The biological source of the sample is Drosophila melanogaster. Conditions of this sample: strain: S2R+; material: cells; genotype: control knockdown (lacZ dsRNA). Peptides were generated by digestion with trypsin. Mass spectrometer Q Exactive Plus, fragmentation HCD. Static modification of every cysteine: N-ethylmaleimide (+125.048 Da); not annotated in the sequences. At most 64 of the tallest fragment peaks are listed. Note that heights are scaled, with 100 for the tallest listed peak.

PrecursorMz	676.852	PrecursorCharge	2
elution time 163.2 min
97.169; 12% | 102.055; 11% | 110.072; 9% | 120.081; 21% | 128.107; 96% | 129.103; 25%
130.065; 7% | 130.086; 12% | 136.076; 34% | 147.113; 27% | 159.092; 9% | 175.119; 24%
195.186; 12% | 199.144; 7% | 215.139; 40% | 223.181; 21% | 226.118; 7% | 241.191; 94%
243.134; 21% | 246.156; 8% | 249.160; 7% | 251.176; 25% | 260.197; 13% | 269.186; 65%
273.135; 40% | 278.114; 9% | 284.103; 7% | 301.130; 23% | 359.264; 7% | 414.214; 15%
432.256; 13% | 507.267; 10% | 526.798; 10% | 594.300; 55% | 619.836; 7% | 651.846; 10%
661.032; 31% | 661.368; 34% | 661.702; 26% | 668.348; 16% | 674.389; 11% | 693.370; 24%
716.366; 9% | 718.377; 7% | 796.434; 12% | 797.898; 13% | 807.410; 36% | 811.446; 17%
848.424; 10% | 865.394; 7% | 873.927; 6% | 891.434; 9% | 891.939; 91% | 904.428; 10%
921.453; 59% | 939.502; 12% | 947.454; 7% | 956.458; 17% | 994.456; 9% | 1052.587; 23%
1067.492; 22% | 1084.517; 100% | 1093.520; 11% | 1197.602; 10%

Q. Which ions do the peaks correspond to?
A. 120.081: immonium F; 128.107: a1; 136.076: immonium Y; 175.119: y1; 241.191: a2; 246.156: y2; 251.176: b2-H2O; 269.186: b2; 278.114: internal YN; 507.267: y4; 594.300: y5; 693.370: y6; 807.410: y7; 904.428: y8-NH3; 921.453: y8; 1067.492: y9-NH3; 1084.517: y9; 1197.602: y10

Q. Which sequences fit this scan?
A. [Acetyl]-LLYNNVSNFAR (prob. 0.85)

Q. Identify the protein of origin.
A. Clathrin heavy chain (Chc, P29742), residues 1217 to 1227.

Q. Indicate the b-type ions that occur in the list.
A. b2.